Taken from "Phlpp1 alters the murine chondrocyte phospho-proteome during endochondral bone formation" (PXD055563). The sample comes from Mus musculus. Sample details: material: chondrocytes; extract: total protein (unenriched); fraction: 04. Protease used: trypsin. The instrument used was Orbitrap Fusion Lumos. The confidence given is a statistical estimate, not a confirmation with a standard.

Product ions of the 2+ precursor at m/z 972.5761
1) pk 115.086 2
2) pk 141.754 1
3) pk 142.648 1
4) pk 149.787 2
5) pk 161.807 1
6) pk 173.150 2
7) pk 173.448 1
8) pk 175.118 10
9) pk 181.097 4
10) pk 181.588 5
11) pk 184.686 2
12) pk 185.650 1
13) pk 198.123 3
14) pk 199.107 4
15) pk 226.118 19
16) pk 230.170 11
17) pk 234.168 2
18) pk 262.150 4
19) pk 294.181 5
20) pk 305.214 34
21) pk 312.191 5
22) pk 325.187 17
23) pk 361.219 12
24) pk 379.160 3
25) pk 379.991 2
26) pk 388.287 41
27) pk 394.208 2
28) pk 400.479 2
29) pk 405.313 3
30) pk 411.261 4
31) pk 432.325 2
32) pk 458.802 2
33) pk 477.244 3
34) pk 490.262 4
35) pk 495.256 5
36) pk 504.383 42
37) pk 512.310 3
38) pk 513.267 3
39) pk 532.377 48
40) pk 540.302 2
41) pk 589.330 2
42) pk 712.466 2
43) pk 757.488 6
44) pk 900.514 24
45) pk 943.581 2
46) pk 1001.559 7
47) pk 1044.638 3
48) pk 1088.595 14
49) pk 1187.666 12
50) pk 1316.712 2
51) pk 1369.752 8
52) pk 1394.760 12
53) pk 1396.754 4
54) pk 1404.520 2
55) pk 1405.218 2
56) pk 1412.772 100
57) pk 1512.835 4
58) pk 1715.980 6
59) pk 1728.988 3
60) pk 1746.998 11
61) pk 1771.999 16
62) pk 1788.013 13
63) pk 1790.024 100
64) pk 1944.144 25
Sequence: K(tmtpro)VPQVSTPTLVEVSR (prob. 60%); alternatively (tmtpro)-KVPQVSTPTLVEVSR (prob. 40%)
The site of the modification is ambiguous.
Observed mass: 1943.138 Da
Fragment matches (best match): 175.118: y1, 181.097: internal TP-H2O, 198.123: internal PQ-CO, 199.107: internal TP, 226.118: internal PQ, 262.150: y2, 294.181: internal PTL-H2O, 305.214: whole tag, 312.191: internal PTL, 325.187: internal VPQ, 361.219: y3, 405.313: a1, 411.261: internal PTLV, 490.262: y4, 504.383: a2, 513.267: internal PQVST, 532.377: b2, 540.302: internal PTLVE, 589.330: y5, 757.488: b4, 900.514: y8, 943.581: b6, 1001.559: y9, 1044.638: b7, 1088.595: y10, 1187.666: y11, 1394.760: y13-H2O, 1412.772: y13, 1944.144: parent